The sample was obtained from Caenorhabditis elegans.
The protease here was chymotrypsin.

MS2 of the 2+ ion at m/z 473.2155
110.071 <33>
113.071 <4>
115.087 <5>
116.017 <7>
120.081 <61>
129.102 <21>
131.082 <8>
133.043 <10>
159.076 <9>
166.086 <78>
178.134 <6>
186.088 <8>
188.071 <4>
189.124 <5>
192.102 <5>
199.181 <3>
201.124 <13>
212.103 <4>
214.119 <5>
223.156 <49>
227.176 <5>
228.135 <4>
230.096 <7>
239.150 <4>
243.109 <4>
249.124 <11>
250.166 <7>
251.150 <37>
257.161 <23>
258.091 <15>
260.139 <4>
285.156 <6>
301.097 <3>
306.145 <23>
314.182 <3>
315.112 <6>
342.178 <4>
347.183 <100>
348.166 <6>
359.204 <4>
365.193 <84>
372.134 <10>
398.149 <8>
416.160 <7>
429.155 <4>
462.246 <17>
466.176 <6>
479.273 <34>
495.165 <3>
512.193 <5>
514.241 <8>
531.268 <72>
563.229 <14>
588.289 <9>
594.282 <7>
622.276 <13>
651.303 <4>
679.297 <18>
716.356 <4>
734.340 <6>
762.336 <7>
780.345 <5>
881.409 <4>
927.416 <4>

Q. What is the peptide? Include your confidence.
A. HINPC(cam)GTF, 99%

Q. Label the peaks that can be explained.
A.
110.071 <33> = imm H
113.071 <4> = none
115.087 <5> = none
116.017 <7> = none
120.081 <61> = imm F
129.102 <21> = none
131.082 <8> = int. GT-CO
133.043 <10> = imm C(cam)
159.076 <9> = int. GT
166.086 <78> = y1
178.134 <6> = none
186.088 <8> = none
188.071 <4> = none
189.124 <5> = none
192.102 <5> = none
199.181 <3> = none
201.124 <13> = none
212.103 <4> = int. NP
214.119 <5> = none
223.156 <49> = a2
227.176 <5> = none
228.135 <4> = int. IN
230.096 <7> = int. PC(cam)-CO
239.150 <4> = none
243.109 <4> = none
249.124 <11> = y2-H2O
250.166 <7> = none
251.150 <37> = b2
257.161 <23> = none
258.091 <15> = int. PC(cam)
260.139 <4> = none
285.156 <6> = none
301.097 <3> = none
306.145 <23> = y3-H2O
314.182 <3> = none
315.112 <6> = int. PC(cam)G
342.178 <4> = none
347.183 <100> = b3-H2O
348.166 <6> = b3-NH3
359.204 <4> = none
365.193 <84> = b3
372.134 <10> = int. NPC(cam)
398.149 <8> = none
416.160 <7> = int. PC(cam)GT
429.155 <4> = int. NPC(cam)G
462.246 <17> = b4
466.176 <6> = y4-H2O
479.273 <34> = none
495.165 <3> = none
512.193 <5> = none
514.241 <8> = none
531.268 <72> = none
563.229 <14> = y5-H2O
588.289 <9> = none
594.282 <7> = a5
622.276 <13> = b5
651.303 <4> = a6
679.297 <18> = b6
716.356 <4> = none
734.340 <6> = none
762.336 <7> = b7-H2O
780.345 <5> = b7
881.409 <4> = none
927.416 <4> = none

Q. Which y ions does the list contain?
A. y1.

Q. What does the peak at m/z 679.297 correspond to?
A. m/z 679.297: b6, the first 6 residues (HINPCG), charge 1+.

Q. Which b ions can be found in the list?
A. b2, b3, b4, b5, b6 and b7.

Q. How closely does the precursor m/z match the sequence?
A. Calculated m/z 473.2160 implies an error of -1.0 ppm.